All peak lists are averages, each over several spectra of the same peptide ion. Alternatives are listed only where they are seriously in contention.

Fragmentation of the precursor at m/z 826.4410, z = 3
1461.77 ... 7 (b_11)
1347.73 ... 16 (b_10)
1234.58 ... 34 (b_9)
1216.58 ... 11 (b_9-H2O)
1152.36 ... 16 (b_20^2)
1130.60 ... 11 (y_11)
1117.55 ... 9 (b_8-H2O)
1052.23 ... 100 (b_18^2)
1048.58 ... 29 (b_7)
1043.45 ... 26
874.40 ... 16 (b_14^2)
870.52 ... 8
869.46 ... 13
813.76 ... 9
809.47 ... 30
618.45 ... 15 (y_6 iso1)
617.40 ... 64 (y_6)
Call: (itraq8)-AC(cam)AEQALSVLNGTQLGGQSIR (prob. 90%)
Modified residues: an iTRAQ 8-plex tag on the N-terminus and carbamidomethylation on C2
Calculated mass: 2476.3011 Da
Species: Arabidopsis thaliana

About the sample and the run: The sample derives from Arabidopsis thaliana. MS2 fragmentation method: CID. Fragment tolerance: 0.5 m/z.